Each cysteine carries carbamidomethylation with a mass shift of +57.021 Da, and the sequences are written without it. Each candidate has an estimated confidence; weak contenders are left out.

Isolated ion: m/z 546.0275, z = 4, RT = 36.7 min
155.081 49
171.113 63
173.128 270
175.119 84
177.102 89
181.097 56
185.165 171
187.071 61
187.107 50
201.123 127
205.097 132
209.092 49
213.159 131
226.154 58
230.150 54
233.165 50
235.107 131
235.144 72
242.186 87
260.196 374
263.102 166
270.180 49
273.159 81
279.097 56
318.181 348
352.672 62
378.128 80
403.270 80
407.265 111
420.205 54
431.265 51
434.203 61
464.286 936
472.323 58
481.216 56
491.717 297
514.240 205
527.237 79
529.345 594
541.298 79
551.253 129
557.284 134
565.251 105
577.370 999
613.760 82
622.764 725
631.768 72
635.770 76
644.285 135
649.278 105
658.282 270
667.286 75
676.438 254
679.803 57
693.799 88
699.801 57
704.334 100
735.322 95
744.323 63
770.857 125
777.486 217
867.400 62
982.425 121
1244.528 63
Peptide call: EPTKHQ(+0.98)YDFDAATVIGFLK
Conf.: good
Modifications: deamidation on Q6 | Elemental formula: C101H149N23O31 | Calculated mass: 2180.0790 Da | Error: +0.9 ppm | Explained intensity: 73% | Bond coverage: 8 of 18 | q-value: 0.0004 | Neutral mass: 2180.081 Da | Order not shown by the fragments: E1-D10, L18-K19
Explained peaks: {"260.196": "y2", "407.265": "y3", "464.286": "y4", "577.370": "y5", "676.438": "y6", "777.486": "y7", "631.768": "b10++", "667.286": "b11++", "242.186": "y2-H2O", "209.092": "b2-H2O", "704.334": "b6-H2O", "352.672": "b6-H2O++", "867.400": "b7-H2O", "434.203": "b7-H2O++", "982.425": "b8-H2O", "491.717": "b8-H2O++", "565.251": "b9-H2O++", "1244.528": "b10-H2O", "622.764": "b10-H2O++", "658.282": "b11-H2O++", "693.799": "b12-H2O++", "744.323": "b13-H2O++", "171.113": "int. IG", "173.128": "int. TV-CO", "177.102": "int. GF-CO", "185.165": "int. VI-CO", "187.071": "int. DA", "201.123": "int. TV", "205.097": "int. GF", "213.159": "int. VI", "230.150": "int. TK", "235.107": "int. DF-CO", "263.102": "int. DF", "270.180": "int. VIG", "279.097": "int. YD", "318.181": "int. IGF", "378.128": "int. DFD", "431.265": "int. IGFL"}

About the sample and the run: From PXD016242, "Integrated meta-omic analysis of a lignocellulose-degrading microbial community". Sample details: organism: SEM1b microbial consortium (Ruminiclostridium thermocellum, Coprothermobacter proteolyticus, Methanothermobacter thermautotrophicus and others); material: cells from culture; medium: spruce cellulose medium; time: 13 h. The digestion used trypsin. The spectra come from Q Exactive, and fragmentation was by HCD.